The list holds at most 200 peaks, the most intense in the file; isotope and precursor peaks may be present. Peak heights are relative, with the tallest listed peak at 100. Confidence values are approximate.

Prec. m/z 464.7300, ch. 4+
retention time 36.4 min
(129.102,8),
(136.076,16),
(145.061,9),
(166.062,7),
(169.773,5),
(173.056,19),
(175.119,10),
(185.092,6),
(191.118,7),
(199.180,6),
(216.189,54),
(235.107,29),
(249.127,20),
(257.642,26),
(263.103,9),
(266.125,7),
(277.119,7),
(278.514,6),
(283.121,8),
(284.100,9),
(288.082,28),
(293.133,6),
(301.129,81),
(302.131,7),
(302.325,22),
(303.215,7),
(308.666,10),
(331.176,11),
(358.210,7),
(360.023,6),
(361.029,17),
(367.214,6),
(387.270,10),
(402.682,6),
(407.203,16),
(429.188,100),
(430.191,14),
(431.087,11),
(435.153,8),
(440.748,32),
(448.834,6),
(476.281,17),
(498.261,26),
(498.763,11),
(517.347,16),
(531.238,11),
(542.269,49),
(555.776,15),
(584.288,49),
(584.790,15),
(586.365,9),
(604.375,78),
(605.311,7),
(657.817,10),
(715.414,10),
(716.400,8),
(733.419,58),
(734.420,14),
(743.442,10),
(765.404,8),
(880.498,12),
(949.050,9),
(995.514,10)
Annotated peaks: y2 +RK at 303.215; y4 +TL at 517.347; y5 +S at 604.375; y6 +E at 733.419; y6++ at 367.214; y7 +F at 880.498; y7++ at 440.748; y8 +D at 995.514; y8++ at 498.261; y9++ +D at 555.776; y10++ +G at 584.288; y11++ +F at 657.817; b2 +YH at 301.129; b3 +Q at 429.188; b4 +L at 542.269; y1-H2O at 129.102; y5-H2O at 586.365; y6-H2O at 715.414; y6-NH3 at 716.400; y6-H2O++ at 358.210; b2-H2O at 283.121; internal GD-CO at 145.061; internal GD at 173.056; internal DF-CO at 235.107; internal DF at 263.103; internal HQ at 266.125; internal FE at 277.119; internal GDD at 288.082; internal FGDD at 435.153; imm(Y) at 136.076; b2 M+1 at 302.131; b3 M+1 at 430.191; y8++ M+1 at 498.763; y10++ M+1 at 584.790; y6 M+1 at 734.420
Top candidate: YHQLFGDDFESTLRK
Confidence: secure
Mods: none
Chemical formula: C84H122N22O26
Theoretical neutral mass: 1854.8901 Da
Matched intensity: 70%
Order not shown by the fragments: Y1-H2, T12-L13, R14-K15

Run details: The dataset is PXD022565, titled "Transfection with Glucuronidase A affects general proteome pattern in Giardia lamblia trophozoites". Material from Giardia duodenalis assemblage B was analysed. Sample conditions: strain: WBC6; material: trophozoites; genotype: wild type (untransfected); medium: modified TYI-S-33. Proteins were proteolysed with trypsin. Recorded with HCD fragmentation (instrument: Q Exactive HF).